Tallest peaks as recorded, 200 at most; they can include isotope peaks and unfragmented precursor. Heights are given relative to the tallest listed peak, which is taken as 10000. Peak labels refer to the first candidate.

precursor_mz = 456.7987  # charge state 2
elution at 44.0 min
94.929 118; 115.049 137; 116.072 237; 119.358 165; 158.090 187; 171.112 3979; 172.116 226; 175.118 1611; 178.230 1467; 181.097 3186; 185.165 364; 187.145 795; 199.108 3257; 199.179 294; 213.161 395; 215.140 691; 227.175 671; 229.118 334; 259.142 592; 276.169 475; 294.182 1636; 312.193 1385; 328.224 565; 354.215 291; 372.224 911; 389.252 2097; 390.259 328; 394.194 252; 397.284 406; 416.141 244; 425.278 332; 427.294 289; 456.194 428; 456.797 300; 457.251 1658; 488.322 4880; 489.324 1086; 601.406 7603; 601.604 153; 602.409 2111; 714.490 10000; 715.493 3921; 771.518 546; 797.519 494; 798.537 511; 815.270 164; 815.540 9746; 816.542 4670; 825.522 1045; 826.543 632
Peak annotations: 175.118 y1 +R; 276.169 y2 +T; 389.252 y3 +L; 488.322 y4 +V; 601.406 y5 +L; 714.490 y6 +L; 815.540 y7 +T; 199.108 b2 +PT; 312.193 b3 +L; 425.278 b4 +L; 158.090 y1-NH3; 259.142 y2-NH3; 372.224 y3-NH3; 181.097 b2-H2O; 294.182 b3-H2O; 171.112 a2; 397.284 a4; 456.797 parent^2; 185.165 int LV-CO; 187.145 int TL-CO; 199.179 int LL-CO; 213.161 int LV; 215.140 int TL; 227.175 int LL; 328.224 int TLL; 427.294 int TLLV; 172.116 a2 iso1; 390.259 y3 iso1; 489.324 y4 iso1; 602.409 y5 iso1; 715.493 y6 iso1; 816.542 y7 iso1
Peptide candidates:
* PTLLVLTR (confidence 0.99)
Modifications: none
Formula: C42H77N11O11
Monoisotopic mass: 911.5804 Da
Explained intensity: 89%
Backbone bonds with an ion: 7 of 7
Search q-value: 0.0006
Cleavage: one end was not made by the enzyme
Residues the ladder does not order: none

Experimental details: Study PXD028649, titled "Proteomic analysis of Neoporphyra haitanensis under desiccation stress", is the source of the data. Sampled organism(s): Pyropia haitanensis. The sample: material: thalli; treatment: desiccation to 5% relative water content. The sample was digested using trypsin. How were the spectra acquired? On Orbitrap Fusion Lumos, using HCD.